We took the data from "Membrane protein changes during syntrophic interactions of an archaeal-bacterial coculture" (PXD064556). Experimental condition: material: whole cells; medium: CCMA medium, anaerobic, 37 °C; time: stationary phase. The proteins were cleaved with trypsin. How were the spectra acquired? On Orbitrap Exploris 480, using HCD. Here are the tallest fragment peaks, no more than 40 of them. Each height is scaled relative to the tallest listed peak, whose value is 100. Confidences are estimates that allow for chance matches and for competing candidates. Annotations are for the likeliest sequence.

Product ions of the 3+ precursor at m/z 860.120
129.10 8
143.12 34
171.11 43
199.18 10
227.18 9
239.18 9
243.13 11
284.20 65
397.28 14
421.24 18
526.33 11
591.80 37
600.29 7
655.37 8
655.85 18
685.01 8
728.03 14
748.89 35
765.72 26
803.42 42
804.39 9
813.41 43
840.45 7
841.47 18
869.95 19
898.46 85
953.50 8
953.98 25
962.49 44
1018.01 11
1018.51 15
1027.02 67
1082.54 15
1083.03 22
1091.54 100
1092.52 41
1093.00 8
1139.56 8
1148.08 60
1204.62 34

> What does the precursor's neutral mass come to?
2577.338 Da, calculated as (m/z − 1.00728) × 3.

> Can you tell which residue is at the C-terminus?
R, arginine.

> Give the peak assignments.
* 1091.54 = y19++
* 898.46 = y16++
* 1027.02 = y18++
* 284.20 = b3
* 1148.08 = y20++
* 962.49 = y17++
* 171.11 = b2
* 813.41 = y14++
* 803.42 = b14-NH3++
* 591.80 = y11++
* 748.89 = y13++
* 143.12 = a2
* 1204.62 = y21++
* 765.72 = y20+++
* 953.98 = y17-NH3++
* 1083.03 = y19-NH3++
* 869.95 = y15++
* 655.85 = y12++
* 421.24 = y8++
* 841.47 = y8
* 1018.51 = y18-NH3++
* 397.28 = b4
* 243.13 = int. LE
* 526.33 = b5
* 1018.01 = y18-H2O++
* 199.18 = int. LL-CO
* 227.18 = int. LL
* 655.37 = b6
* 1139.56 = y20-NH3++
* 840.45 = b8

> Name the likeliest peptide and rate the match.
AVLLEEQGIEWKPEDTARPSGPR
Probability correct: 99%